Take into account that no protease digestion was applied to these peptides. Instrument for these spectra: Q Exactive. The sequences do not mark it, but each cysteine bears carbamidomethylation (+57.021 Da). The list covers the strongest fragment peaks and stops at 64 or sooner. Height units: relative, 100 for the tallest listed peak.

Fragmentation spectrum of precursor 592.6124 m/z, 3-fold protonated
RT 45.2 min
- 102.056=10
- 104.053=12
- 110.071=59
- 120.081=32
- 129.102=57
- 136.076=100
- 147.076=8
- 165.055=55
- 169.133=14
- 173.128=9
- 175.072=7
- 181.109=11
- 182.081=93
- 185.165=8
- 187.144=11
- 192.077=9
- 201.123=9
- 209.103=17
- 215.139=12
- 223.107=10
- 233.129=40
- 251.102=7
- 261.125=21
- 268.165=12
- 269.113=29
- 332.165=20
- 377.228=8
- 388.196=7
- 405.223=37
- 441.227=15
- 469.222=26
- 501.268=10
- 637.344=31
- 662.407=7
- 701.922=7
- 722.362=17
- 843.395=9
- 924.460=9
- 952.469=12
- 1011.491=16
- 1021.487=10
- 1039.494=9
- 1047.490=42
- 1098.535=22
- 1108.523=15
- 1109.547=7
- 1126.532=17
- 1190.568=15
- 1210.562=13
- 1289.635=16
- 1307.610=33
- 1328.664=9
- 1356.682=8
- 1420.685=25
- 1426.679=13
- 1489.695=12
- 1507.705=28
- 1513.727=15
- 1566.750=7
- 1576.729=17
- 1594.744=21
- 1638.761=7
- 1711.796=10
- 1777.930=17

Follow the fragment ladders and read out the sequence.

With a charge of 3+, the precursor at m/z 592.6124 amounts to 1774.815 Da as a neutral molecule.

y series, read from the C-terminus, starting from water plus a proton (19.018):
y1 182.081: +163.063 = Y
y2 269.113: +87.032 = S
y? 843.395: +574.282 = a stretch that the mass alone does not identify
y? 1047.490: +204.095 = maybe F + G; order not shown
y? 1210.562: +163.072 = Y
y? 1307.610: +97.048 = P
Final y -> MH+: 468.21 = a stretch that the mass alone does not identify

b fragments, read from the N-terminus, starting with one proton (1.007):
b2 261.125: +260.118 = maybe L/I + M(+15.99), or P + Y; order not shown
b3 332.165: +71.040 = A
b4 469.222: +137.057 = H
b? 1190.568: +721.346 = a stretch that the mass alone does not identify
b? 1289.635: +99.067 = V
b? 1420.685: +131.050 = M
b? 1507.705: +87.020 = S
b? 1594.744: +87.039 = S
From: last b ion; to: whole peptide (MH+ - H2O); difference: 163.07 = Y

b 1190.568 plus y 843.395 differs from the neutral mass plus two protons by 257.13 = maybe A + W, or E + K, or R + T; order not shown

Together the steps give [gap 260.118]AHPY[gap 204.095][gap 257.13]VMSSY, with each open stretch written as its mass.

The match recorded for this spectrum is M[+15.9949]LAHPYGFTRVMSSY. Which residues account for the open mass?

The gap of 260.118 is M[+15.9949]L, calculated 260.119.
The gap of 204.095 is GF, calculated 204.090.
The gap of 257.13 is TR, calculated 257.149.
Peptide mass: 1774.817 Da (calculated).

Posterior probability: 99%
Fragment matches:
  182.081 y1
  269.113 y2
  843.395 y7
  1047.490 y9
  1210.562 y10
  1307.610 y11
  261.125 b2
  332.165 b3
  469.222 b4
  1190.568 b10
  1289.635 b11
  1420.685 b12
  1507.705 b13
  1594.744 b14
  251.102 y2-H2O
  1426.679 y12-H2O
  268.165 b3-CH4SO
  405.223 b4-CH4SO
  722.362 b7-CH4SO
  1356.682 b12-CH4SO
  1489.695 b13-H2O
  1576.729 b14-H2O
  233.129 a2
  441.227 a4
  1566.750 a14
  147.076 int SS-CO
  175.072 int SS
  181.109 int AH-CO
  209.103 int AH
  104.053 imm(M)
  110.071 imm(H)
  120.081 imm(F)
  136.076 imm(Y)